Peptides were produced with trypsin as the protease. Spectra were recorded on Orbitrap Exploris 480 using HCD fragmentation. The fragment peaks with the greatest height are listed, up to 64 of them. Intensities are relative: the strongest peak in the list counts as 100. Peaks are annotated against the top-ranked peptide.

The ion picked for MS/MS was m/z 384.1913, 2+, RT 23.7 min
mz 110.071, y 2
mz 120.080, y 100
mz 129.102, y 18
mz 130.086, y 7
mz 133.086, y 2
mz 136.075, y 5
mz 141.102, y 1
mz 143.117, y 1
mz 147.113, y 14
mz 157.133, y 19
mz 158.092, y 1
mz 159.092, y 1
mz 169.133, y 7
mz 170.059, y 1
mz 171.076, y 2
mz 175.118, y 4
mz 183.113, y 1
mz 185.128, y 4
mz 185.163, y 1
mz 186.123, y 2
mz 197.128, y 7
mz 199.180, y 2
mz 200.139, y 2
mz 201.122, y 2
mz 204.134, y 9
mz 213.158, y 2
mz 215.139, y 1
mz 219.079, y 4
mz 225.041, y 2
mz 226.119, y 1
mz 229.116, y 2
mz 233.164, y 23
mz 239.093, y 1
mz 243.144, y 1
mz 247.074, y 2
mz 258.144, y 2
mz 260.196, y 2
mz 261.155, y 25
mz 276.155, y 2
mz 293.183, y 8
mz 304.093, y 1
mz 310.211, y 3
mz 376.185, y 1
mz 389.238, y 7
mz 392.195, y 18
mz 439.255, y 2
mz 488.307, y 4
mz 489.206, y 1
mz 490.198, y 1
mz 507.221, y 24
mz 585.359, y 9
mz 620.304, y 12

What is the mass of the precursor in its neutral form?
Evaluating 2 × (m/z − 1.00728) gives 766.368 Da.

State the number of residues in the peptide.
7 residues long.

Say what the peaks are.
y1 +K 147.113
y2 +G 204.134
y4 +MG 392.195
y6 +LD 620.304
b2 +FL 261.155
b3 +D 376.185
b4 +M 507.221
y1-H2O 129.102
y1-NH3 130.086
y2-H2O 186.123
y3-H2O 243.144
y5-H2O 489.206
y5-NH3 490.198
a2 233.164
internal LD-CO 201.122
internal DM-CO 219.079
internal LD 229.116
internal DM 247.074
internal DMG 304.093
immonium F 120.080

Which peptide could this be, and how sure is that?
FLDMGGK
Conf.: almost certain

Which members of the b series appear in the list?
b2, b3 and b4.